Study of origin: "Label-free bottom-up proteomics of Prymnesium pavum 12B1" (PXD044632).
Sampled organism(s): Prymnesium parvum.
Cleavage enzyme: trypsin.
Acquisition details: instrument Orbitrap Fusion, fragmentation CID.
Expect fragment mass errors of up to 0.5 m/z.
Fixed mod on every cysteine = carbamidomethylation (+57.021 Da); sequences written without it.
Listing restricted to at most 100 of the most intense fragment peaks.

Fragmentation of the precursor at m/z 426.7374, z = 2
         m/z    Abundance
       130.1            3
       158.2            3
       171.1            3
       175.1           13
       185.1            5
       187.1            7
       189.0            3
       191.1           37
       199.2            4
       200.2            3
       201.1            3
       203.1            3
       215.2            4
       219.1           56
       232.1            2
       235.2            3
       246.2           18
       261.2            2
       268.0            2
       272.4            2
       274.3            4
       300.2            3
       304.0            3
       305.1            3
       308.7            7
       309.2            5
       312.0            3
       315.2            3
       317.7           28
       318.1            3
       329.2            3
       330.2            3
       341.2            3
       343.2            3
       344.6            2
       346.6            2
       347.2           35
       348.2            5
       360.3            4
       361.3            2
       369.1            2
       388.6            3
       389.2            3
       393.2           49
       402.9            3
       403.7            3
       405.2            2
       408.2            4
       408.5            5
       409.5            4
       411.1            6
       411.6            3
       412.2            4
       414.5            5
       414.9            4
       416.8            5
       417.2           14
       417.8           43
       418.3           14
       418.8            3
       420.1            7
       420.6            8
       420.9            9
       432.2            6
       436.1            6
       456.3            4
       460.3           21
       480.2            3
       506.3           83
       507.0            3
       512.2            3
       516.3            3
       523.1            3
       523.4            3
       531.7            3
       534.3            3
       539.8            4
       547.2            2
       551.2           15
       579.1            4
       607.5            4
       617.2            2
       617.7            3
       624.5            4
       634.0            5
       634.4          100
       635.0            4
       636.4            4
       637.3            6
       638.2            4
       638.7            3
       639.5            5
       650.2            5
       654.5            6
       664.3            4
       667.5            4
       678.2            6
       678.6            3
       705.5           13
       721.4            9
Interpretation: FAQLFAR (prob. 0.99)
Molecular formula: C41H61N11O9
Error: -6.0 ppm
Matched intensity: 58%
Bonds covered: 6 of 6
Protein match: Cwf19-like C-terminal domain-containing protein (AB1Y20_018549, A0AB34JS64)
Neutral mass: 851.460 Da
Order taken from the database: none
Fragment assignments:
175.1  y1
246.2  y2
393.2  y3
506.3  y4
634.4  y5
317.7  y5 2+
705.5  y6
219.1  b2
347.2  b3
460.3  b4
329.2  b3-H2O
330.2  b3-NH3
191.1  a2
417.8  p-H2O 2+